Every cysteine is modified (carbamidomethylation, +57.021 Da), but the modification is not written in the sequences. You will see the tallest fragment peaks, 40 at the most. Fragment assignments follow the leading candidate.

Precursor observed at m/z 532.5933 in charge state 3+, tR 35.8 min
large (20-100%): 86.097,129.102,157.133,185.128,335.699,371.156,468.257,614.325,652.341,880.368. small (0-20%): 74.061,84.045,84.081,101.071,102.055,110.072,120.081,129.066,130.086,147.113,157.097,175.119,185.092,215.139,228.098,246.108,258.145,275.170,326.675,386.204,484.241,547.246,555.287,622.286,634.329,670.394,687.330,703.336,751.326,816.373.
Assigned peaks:
147.113  y1 +K
74.061  y1²⁺
468.257  y4 +PSH
555.287  y5 +S
652.341  y6 +P
326.675  y6²⁺
185.092  b2 +PS
371.156  b4 +AD
484.241  b5 +L
129.102  y1-H2O
130.086  y1-NH3
634.329  y6-H2O
157.097  a2
228.098  internal SSA-H2O
246.108  internal SSA
84.081  Imm-K-NH3
86.097  Imm-L/I
110.072  Imm-H
Proposed sequence: PSADLTNSSAPSPSHK
Est. probability: 0.90
Modifications: none; Formula: C66H106N20O26; Mass error: -0.4 ppm; Matched intensity: 46%; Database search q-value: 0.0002; Protein match: Serine/threonine-protein kinase MARK2 (Mark2, Q05512); Organism: Mus musculus; Order taken from the database: P1-S2, A3-D4, T6-A10, P13-H15

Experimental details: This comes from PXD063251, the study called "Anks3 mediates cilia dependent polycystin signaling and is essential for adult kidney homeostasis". Sample species: Mus musculus. Conditions of this sample: strain: Pkd1 flox/flox; Pax8rtTA; TetOCre; material: primary kidney cell culture; extract: anti-Anks3 immunoprecipitate, 75 kDa gel band. The peptides come from proteins digested with trypsin. Tandem mass spectra were obtained on Q Exactive Plus.